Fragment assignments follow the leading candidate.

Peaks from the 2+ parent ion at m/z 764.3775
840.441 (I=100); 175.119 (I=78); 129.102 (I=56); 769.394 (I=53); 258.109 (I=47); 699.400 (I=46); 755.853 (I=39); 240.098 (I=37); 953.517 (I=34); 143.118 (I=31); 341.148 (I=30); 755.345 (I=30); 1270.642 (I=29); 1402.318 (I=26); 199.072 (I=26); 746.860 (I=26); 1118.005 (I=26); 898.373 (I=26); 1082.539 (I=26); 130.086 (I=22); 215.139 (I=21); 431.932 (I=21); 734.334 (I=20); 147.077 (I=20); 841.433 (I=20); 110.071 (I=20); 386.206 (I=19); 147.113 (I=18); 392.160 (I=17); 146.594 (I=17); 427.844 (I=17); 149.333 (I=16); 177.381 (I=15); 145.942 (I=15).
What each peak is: y(1) 175.12, y(6) 769.39, y(7) 840.44, y(8) 953.52, y(11) 1270.64, b(2) 258.11, b(2)-H2O 240.10, b(3)-H2O 341.15, immonium H 110.07
Candidates, best first:
- EQTSELASELQHR - high, 99%
Theoretical neutral mass: 1526.7325 Da
Precursor error: +5.2 ppm
Matched intensity: 41%
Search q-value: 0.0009
From protein: GRIP1-associated protein 1 (Gripap1, Q8VD04)
Position in protein: 326-338
Organism: Mus musculus
Stretches of unproven order: E1-Q2, T3-E5, S8-H12

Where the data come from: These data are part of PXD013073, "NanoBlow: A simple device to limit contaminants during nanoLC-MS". The origin of the sample is Mus musculus. Sample conditions: material: brain tryptic digest; dose: 100 ng peptide injected. For digestion, trypsin was used. For these measurements the instrument was Q Exactive and fragmentation was done by HCD.